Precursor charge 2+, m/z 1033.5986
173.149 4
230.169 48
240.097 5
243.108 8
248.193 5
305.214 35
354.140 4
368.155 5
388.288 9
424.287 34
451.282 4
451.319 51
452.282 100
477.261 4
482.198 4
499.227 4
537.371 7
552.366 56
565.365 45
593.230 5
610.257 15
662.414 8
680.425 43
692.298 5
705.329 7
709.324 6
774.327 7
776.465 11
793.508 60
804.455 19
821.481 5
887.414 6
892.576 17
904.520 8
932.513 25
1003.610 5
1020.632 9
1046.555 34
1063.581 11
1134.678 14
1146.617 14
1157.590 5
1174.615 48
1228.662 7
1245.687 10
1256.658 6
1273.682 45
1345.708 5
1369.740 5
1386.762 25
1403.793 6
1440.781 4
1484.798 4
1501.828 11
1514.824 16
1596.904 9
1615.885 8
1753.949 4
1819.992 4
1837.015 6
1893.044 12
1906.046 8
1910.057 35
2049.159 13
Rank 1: [TMTpro]-FLE[Dehydrated]QQNQVLQTK[TMTpro]
Certainty: 90%
Other possibilities: none in contention
Chemical formula: C81[13C]14H154N20[15N]4O26
Precursor error: +0.4 ppm
Share of listed intensity explained: 77%
Cleavages seen: 10 of 11
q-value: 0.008
Precursor neutral mass: 2065.183 Da
Marked peaks:
internal E[Dehydrated]Q	240.097
internal QN	243.108
whole tag	305.214
internal E[Dehydrated]QQ	368.155
a1	424.287
y1	451.319
b1	452.282
internal E[Dehydrated]QQN	482.198
internal QQNQ	499.227
a2	537.371
y2	552.366
b2	565.365
y3-H2O	662.414
y3	680.425
a4	776.465
y4	793.508
b4	804.455
y5	892.576
a5	904.520
b5	932.513
y6-NH3	1003.610
y6	1020.632
b6	1046.555
y7	1134.678
a7	1146.617
b7-NH3	1157.590
b7	1174.615
a8	1245.687
b8-NH3	1256.658
b8	1273.682
b9-NH3	1369.740
b9	1386.762
y10-NH3	1484.798
y10	1501.828
b10	1514.824
y11-H2O	1596.904
b11	1615.885

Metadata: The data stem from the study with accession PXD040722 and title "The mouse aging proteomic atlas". The sample under study is from Mus musculus. Conditions of this sample: strain: C57BL/6J; genotype: wild type; mixed in run: ages 6, 15, 24 and 30 months. For digestion, trypsin was used. Instrument of acquisition: Orbitrap Fusion Lumos.